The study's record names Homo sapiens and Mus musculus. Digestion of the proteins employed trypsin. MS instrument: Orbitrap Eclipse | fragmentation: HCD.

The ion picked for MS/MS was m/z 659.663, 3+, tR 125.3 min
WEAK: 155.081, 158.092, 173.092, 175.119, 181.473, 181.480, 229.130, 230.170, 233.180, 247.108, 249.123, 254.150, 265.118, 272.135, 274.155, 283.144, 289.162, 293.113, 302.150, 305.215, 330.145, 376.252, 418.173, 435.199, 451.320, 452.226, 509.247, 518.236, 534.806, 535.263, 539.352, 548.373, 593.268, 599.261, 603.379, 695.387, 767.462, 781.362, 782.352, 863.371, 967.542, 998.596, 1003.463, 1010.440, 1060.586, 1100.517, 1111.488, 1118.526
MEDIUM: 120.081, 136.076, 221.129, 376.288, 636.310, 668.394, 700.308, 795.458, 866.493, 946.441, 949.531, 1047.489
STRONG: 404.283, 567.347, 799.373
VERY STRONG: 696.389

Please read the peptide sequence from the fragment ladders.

Charge 3+ and m/z 659.663 put the neutral mass of the precursor at 1975.967 Da.

y series read C-terminus first; origin at water plus a proton (19.018):
y1 175.119: +156.101 = R
y2 289.162: +114.043 = N
y3 452.226: +163.064 = Y
y4 599.261: +147.035 = M(+15.99)
y5 700.308: +101.047 = T
y6 863.371: +163.063 = Y
y7 1010.440: +147.069 = F
y8 1111.488: +101.048 = T
From the final y ion to the full peptide (MH+): 865.49 = residues not identified by this step

b ladder from the N-terminus, baseline proton = 1.007:
b1 404.283: +403.276 = V with the terminal +304.21
b2 567.347: +163.064 = Y
b3 696.389: +129.042 = E
b4 795.458: +99.069 = V
b5 866.493: +71.035 = A
b6 967.542: +101.049 = T

The peptide that matches is (+304.21)-VYEVATFYTM(+15.99)YNR, with a calculated mass of 1975.967 Da.

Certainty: 0.99
Matched peaks:
imm. F 120.081
imm. Y 136.076
int AT-18 155.081
y1-17 158.092
int AT 173.092
y1 175.119
int TF-28 221.129
int YT-18 247.108
int TF 249.123
int YT 265.118
y2-17 272.135
y2 289.162
int YE 293.113
tag ion 305.215
a1 376.288
b1 404.283
y3-17 435.199
y3 452.226
y4-64 535.263
a2 539.352
b2 567.347
y4 599.261
y5-64 636.310
a3 668.394
b3 696.389
y5 700.308
a4 767.462
b4 795.458
y6-64 799.373
y6 863.371
b5 866.493
y7-64 946.441
b6-18 949.531
b6 967.542
y7 1010.440
y8-64 1047.489
y8 1111.488
y9-64 1118.526